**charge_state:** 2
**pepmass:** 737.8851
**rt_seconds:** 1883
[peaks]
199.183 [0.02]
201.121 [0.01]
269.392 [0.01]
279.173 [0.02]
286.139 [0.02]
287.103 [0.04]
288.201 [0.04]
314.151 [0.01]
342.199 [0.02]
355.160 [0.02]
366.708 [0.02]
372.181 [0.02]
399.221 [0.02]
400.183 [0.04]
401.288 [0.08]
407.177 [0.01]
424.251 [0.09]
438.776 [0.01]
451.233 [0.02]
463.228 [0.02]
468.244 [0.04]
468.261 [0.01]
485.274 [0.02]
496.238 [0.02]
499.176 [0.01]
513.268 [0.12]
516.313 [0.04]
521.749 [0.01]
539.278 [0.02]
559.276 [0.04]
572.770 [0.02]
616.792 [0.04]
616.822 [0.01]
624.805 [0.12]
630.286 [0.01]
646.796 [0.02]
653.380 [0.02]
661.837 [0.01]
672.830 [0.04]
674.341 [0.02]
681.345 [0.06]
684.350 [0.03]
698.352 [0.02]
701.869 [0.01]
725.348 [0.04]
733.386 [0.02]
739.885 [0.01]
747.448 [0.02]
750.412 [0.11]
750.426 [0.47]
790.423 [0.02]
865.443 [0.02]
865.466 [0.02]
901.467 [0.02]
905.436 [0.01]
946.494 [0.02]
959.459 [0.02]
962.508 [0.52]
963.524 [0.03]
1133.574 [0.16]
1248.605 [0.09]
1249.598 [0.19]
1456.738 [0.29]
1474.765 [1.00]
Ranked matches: {"IIDGNPDPHDILR": 0.99}
PTMs: none
Calculated mass: 1473.7576 Da
Matched intensity: 69%
Cleavages seen: 11 of 12
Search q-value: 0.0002
From protein: DNA-directed RNA polymerase subunit beta' (rpoC, Q9AAU1)
Location: 1206-1218
Neutral mass: 1473.756 Da
Peptide ends: one end was not made by the enzyme
Residues whose order the peaks leave open: L12-R13
Annotated peaks: {"y2": 288.201, "y3": 401.288, "y4": 516.313, "y5": 653.380, "y6": 750.426, "y7": 865.443, "y8": 962.508, "y10": 1133.574, "y11": 1248.605, "y11^2+": 624.805, "y12^2+": 681.345, "b3": 342.199, "b4": 399.221, "b5": 513.268, "b7": 725.348, "b9": 959.459, "y6-H2O^2+": 366.708, "y12-NH3^2+": 672.830, "b5-NH3": 496.238, "a2": 199.183, "a5": 485.274, "parent": 1474.765, "int IDG": 286.139, "int IDGN": 400.183, "int PHDI": 463.228}

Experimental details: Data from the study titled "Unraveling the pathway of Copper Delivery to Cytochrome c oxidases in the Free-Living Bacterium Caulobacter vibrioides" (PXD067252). Sample species: Caulobacter vibrioides NA1000. Conditions of this sample: strain: NA1000; material: whole cells. The sample was digested using trypsin. Spectrometer: timsTOF Pro.